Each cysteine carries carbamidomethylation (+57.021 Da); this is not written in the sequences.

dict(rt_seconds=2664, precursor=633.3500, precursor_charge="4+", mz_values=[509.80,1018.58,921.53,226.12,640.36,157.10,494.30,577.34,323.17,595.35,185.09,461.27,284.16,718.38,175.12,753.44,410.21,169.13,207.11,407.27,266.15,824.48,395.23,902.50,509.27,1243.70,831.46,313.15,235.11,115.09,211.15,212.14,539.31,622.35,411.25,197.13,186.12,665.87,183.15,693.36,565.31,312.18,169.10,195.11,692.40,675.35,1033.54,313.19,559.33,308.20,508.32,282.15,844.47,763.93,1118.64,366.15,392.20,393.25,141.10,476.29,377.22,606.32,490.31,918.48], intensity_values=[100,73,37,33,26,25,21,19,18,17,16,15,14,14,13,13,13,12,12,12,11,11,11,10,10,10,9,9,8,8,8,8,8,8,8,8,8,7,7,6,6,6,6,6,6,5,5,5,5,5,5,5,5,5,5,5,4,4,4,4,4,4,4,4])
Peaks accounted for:
  141.10 int(PA-CO)
  157.10 a2
  169.10 int(PA)
  169.13 int(PV-CO)
  175.12 y1
  183.15 int(PL-CO)
  185.09 b2
  195.11 int(PP)
  197.13 int(PV)
  211.15 int(PL)
  226.12 int(PQ)
  266.15 int(PPA)
  282.15 b3
  284.16 int(SPV)
  308.20 int(PPL)
  312.18 y2
  313.15 int(PQS)
  323.17 int(PPQ)
  377.22 y6++
  395.23 b4
  407.27 int(PPLV)
  410.21 int(PPQS)
  461.27 y8++
  476.29 b5-H2O
  494.30 b5
  508.32 int(PPLVT)
  509.27 int(PQSPV)
  509.80 y9++
  539.31 y4
  565.31 y10-NH3++
  577.34 b6-H2O
  595.35 b6
  606.32 int(PPQSPV)
  622.35 y11++
  640.36 y5
  665.87 y12++
  692.40 b7
  753.44 y6
  763.93 y14++
  824.48 y7
  921.53 y8
  1018.58 y9
  1243.70 y11
Candidate sequences:
1. SPPLVTPPQSPVSPQPPAITQVHR	firm
Modifications: none
Precursor mass error: +0.2 ppm
Intensity explained: 82%
Bond coverage: 17 of 23

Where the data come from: Source organism: Homo sapiens. The spectra were recorded with HCD fragmentation.